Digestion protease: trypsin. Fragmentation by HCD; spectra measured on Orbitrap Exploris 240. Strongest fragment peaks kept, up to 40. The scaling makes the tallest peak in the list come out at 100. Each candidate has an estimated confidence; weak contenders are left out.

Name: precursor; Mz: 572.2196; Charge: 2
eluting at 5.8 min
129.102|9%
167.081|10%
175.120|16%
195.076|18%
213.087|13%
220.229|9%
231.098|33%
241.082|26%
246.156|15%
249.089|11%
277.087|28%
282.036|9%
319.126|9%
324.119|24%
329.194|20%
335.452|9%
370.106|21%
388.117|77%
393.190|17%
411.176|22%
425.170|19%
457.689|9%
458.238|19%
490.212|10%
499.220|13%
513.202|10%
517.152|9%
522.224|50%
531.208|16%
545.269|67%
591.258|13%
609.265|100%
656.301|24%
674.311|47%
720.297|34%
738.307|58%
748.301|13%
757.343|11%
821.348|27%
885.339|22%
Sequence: EEM[+15.9949]ESEM[+15.9949]AR
Conf.: 0.99
Elemental formula: C42H70N12O21S2; Theoretical neutral mass: 1142.4220 Da; Backbone bonds with an ion: 7 of 8; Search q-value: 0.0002
What each peak is: 175.120 [y1], 246.156 [y2], 393.190 [y3], 522.224 [y4], 609.265 [y5], 738.307 [y6], 885.339 [y7], 329.194 [y3-CH4SO], 458.238 [y4-CH4SO], 545.269 [y5-CH4SO], 591.258 [y5-H2O], 674.311 [y6-CH4SO], 720.297 [y6-H2O], 821.348 [y7-CH4SO], 241.082 [b2-H2O], 388.117 [b3-H2O], 517.152 [b4-H2O], 231.098 [a2], 249.089 [internal EM[+15.9949]-CO], 277.087 [internal EM[+15.9949]]